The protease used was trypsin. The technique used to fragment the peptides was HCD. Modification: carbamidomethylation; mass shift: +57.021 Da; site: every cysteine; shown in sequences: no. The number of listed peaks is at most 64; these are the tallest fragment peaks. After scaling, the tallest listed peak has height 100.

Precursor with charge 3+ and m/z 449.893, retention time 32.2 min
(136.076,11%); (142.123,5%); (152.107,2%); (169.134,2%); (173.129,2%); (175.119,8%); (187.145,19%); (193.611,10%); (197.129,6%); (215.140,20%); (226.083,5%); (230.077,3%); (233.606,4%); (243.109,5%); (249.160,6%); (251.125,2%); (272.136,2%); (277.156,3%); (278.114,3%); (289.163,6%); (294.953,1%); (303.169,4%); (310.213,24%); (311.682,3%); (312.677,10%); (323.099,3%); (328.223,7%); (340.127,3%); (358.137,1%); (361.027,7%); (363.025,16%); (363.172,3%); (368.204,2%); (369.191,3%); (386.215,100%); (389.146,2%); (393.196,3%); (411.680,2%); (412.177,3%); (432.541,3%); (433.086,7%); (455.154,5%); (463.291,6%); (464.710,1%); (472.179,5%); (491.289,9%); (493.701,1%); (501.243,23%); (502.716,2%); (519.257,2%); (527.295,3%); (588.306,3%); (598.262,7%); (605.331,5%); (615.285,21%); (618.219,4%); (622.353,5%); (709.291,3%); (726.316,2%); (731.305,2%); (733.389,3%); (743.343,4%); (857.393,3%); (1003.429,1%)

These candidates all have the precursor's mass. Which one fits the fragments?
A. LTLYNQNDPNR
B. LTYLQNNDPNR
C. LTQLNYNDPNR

Option: A; peptide: LTLYNQNDPNR. Matching b and y ions: 14 for A, 11 for B and 9 for C.

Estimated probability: 0.99
Marked peaks:
| m/z | ion |
|---|---|
| 175.119 | y1 |
| 289.163 | y2 |
| 386.215 | y3 |
| 193.611 | y3 2+ |
| 501.243 | y4 |
| 251.125 | y4 2+ |
| 615.285 | y5 |
| 743.343 | y6 |
| 857.393 | y7 |
| 215.140 | b2 |
| 328.223 | b3 |
| 491.289 | b4 |
| 605.331 | b5 |
| 733.389 | b6 |
| 272.136 | y2-NH3 |
| 368.204 | y3-H2O |
| 369.191 | y3-NH3 |
| 598.262 | y5-NH3 |
| 726.316 | y6-NH3 |
| 363.172 | y6-H2O 2+ |
| 1003.429 | y8-NH3 |
| 197.129 | b2-H2O |
| 310.213 | b3-H2O |
| 588.306 | b5-NH3 |
| 187.145 | a2 |
| 463.291 | a4 |
| 230.077 | int(ND) |
| 243.109 | int(NQ) |
| 249.160 | int(LY-CO) |
| 277.156 | int(LY) |
| 278.114 | int(YN) |
| 358.137 | int(QND) |
| 472.179 | int(NQND) |
| 519.257 | int(LYNQ) |
| 136.076 | Y immonium |